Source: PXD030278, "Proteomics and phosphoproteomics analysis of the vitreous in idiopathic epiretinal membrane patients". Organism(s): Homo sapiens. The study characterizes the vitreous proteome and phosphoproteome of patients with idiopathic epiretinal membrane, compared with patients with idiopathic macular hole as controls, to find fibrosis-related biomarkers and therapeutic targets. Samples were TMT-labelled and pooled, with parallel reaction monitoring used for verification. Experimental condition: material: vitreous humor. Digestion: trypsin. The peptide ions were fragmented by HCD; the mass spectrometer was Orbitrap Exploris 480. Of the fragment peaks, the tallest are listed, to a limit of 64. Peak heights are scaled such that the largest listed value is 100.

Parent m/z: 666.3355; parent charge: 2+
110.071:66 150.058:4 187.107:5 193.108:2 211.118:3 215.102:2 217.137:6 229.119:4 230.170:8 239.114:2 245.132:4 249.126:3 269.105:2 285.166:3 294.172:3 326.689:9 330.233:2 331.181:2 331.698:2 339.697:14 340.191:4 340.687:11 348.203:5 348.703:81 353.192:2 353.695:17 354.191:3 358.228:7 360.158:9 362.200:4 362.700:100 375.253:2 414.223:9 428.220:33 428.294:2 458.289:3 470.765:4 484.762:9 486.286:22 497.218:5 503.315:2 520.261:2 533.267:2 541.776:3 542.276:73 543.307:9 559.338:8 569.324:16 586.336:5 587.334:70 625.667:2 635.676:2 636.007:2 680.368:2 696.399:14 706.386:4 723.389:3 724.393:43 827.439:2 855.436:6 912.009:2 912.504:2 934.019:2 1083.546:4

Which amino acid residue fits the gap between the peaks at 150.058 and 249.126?
With a residue mass of 99.068, valine (V) matches the gap of 99.068.

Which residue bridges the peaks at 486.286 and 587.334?
The observed gap, 101.048, agrees with the residue mass of threonine (T), 101.048.

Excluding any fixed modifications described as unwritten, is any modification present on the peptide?
Yep: a TMT 6/10/11-plex tag on the N-terminus.

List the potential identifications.
1. [TMT6plex]-QQTHMLDVM, 99%

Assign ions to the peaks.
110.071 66 H immonium
150.058 4 y1
187.107 5 internal DV-CO
193.108 2 unassigned
211.118 3 internal TH-CO
215.102 2 internal DV
217.137 6 internal ML-CO
229.119 4 internal LD
230.170 8 cleaved tag
239.114 2 internal TH
245.132 4 internal ML
249.126 3 y2
269.105 2 internal HM
285.166 3 unassigned
294.172 3 unassigned
326.689 9 unassigned
330.233 2 a1
331.181 2 unassigned
331.698 2 unassigned
339.697 14 unassigned
340.191 4 unassigned
340.687 11 unassigned
348.203 5 unassigned
348.703 81 unassigned
353.192 2 unassigned
353.695 17 b4-H2O++
354.191 3 b4-NH3++
358.228 7 b1
360.158 9 internal MLD
362.200 4 unassigned
362.700 100 b4++
375.253 2 unassigned
414.223 9 unassigned
428.220 33 b5++
428.294 2 unassigned
458.289 3 a2
470.765 4 unassigned
484.762 9 b6++
486.286 22 b2
497.218 5 internal HMLD
503.315 2 unassigned
520.261 2 unassigned
533.267 2 b7-H2O++
541.776 3 unassigned
542.276 73 b7++
543.307 9 unassigned
559.338 8 a3
569.324 16 b3-H2O
586.336 5 unassigned
587.334 70 b3
625.667 2 unassigned
635.676 2 unassigned
636.007 2 unassigned
680.368 2 unassigned
696.399 14 a4
706.386 4 b4-H2O
723.389 3 unassigned
724.393 43 b4
827.439 2 a5
855.436 6 b5
912.009 2 unassigned
912.504 2 unassigned
934.019 2 unassigned
1083.546 4 b7

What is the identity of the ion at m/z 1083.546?
Identity of m/z 1083.546: b7 - the first 7 residues (QQTHMLD), charge 1+.

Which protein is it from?
Clusterin (CLU, P10909), residues 168 to 176.